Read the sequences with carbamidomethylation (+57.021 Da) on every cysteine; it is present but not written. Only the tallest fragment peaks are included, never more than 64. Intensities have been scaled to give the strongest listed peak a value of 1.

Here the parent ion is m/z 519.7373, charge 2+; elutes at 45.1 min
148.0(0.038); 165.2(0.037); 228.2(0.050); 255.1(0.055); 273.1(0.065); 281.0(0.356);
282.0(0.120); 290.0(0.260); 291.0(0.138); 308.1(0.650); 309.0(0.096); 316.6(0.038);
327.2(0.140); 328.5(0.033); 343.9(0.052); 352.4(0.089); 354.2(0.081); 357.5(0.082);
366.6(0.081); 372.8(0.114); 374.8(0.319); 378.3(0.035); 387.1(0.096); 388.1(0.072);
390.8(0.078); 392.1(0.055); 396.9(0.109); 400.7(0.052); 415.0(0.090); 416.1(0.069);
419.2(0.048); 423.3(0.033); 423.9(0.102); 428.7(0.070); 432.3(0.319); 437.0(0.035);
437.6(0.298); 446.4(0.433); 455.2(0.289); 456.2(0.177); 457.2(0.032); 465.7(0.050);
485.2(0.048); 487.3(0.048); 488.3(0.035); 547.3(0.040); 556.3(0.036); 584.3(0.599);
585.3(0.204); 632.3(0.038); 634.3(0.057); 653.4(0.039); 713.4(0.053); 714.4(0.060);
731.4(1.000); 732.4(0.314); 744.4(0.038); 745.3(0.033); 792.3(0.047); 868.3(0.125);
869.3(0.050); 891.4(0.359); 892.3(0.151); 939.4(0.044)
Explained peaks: y1 +E (148.0); y2 +C (308.1); y3 +F (455.2); y6 +REQ (868.3); y7 +A (939.4); b3 +VAR (327.2); b5 +EQ (584.3); b6 +F (731.4); b7 +C (891.4); b7²⁺ (446.4); y2-H2O (290.0); b6-H2O (713.4); b6-NH3 (714.4); a5 (556.3); b5 M+1 (585.3); b6 M+1 (732.4); y6 M+1 (869.3); b7 M+1 (892.3)
Sequence: VAREQFCE - 99%
Mods: only the fixed ones
Precursor mass error: +0.0 ppm
Matched intensity: 54%
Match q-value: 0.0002
Protein's organism: Schizosaccharomyces pombe
Precursor neutral mass: 1037.460 Da
Order not fixed by the main ion series: E4-Q5

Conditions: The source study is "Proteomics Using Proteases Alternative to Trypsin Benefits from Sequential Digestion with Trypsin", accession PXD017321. Source organism: Schizosaccharomyces pombe OY26. Sample conditions: strain: oy26; material: whole cell lysate; extract: in-gel digest with GluC. Cleavage enzyme: Glu-C. The instrument in this experiment was LTQ Orbitrap Elite; ions were fragmented by CID. The fragment scans are low resolution (about ±0.5 m/z).